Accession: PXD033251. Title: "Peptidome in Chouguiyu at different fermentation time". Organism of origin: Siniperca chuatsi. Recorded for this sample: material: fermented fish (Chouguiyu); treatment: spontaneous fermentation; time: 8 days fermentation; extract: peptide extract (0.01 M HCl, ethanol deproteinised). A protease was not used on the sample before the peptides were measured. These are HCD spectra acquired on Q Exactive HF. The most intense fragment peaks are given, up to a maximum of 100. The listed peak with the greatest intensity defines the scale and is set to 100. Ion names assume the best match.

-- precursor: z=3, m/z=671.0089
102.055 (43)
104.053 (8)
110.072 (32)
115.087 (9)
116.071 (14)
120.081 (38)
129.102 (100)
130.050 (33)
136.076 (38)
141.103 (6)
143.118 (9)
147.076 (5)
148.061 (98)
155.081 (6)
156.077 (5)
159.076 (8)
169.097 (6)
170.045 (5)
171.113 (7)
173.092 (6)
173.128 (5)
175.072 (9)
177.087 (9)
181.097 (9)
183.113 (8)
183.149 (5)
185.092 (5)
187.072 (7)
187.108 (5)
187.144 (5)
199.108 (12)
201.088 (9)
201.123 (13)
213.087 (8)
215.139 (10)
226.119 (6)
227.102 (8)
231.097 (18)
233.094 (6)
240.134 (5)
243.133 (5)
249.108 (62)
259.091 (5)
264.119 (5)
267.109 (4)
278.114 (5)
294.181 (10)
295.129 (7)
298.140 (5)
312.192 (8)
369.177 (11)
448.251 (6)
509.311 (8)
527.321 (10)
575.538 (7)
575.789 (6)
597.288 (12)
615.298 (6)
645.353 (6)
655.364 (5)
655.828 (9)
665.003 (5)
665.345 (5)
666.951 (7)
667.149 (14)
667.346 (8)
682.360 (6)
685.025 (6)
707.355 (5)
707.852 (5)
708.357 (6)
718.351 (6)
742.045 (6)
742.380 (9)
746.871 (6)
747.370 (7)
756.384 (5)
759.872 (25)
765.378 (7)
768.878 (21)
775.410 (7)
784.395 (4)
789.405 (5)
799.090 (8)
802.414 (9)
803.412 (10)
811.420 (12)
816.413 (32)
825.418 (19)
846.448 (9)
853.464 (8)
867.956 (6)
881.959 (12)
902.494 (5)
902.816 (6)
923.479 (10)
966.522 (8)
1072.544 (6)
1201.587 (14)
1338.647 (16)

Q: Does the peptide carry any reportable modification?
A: Modifications to report: none.

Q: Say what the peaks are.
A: 148.061 y1 | 249.108 y2 | 102.055 immonium E | 136.076 immonium Y | 130.050 y1-H2O | 110.072 immonium H | 816.413 b14-H2O^2+ | 759.872 b13-H2O^2+ | 768.878 b13^2+ | 825.418 b14^2+ | 231.097 y2-H2O | 1338.647 b11 | 1201.587 b10 | 881.959 b15^2+ | 294.181 PTL-H2O internal | 923.479 b16-H2O^2+ | 846.448 b7 | 312.192 PTL internal | 775.410 b6 | 718.351 b12^2+ | 1072.544 b9 | 298.140 APE internal | 655.364 y6-H2O | 665.003 precursor-H2O^3+ | 278.114 b2

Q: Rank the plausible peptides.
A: YNELRVAPEEHPTLLTE
ID confidence: 0.99

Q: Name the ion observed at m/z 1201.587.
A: The peak at m/z 1201.587 comes from b10, that is, the first 10 residues (YNELRVAPEE), charge 1+.